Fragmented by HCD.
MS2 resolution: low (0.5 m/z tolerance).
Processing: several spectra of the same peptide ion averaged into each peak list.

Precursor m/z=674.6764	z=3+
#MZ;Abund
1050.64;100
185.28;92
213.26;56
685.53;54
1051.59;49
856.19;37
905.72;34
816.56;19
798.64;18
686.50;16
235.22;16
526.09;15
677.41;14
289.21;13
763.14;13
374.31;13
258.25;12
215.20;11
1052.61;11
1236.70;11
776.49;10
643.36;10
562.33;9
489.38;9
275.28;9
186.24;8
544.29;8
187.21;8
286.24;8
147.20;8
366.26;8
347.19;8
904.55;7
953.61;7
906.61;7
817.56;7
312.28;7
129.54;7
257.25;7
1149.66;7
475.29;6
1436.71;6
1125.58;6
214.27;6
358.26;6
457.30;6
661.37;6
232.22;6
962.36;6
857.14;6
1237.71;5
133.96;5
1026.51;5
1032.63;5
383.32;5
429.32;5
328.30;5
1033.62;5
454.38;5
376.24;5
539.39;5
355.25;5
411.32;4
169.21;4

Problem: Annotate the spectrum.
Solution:
y1	147.20
a2	185.28
b2	213.26
y2-H2O	257.25
y2-NH3	258.25
y2	275.28
b3	312.28
y3	374.31
y4	489.38
y9^2	526.09
y6	685.53
y6 13C	686.50
y13^2	763.14
y14^2	798.64
y7	816.56
y7 13C	817.56
y15^2	856.19
y16^2	905.72
y8	953.61
y17^2	962.36
y9-H2O	1032.63
y9	1050.64
y9 13C	1051.59
y10	1149.66
y11	1236.70
y11 13C	1237.71

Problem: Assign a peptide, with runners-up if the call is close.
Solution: VLVDAC(+57.02)QSVPHMPVDVQK, 0.99

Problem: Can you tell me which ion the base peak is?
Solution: m/z: 1050.64 | Ion: y9 | Description: the last 9 residues (PHMPVDVQK), charge 1+

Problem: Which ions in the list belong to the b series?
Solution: b2 and b3.

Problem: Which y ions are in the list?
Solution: y1, y2, y3, y4, y6, y7, y8, y9, y10, y11, y13, y14, y15, y16 and y17.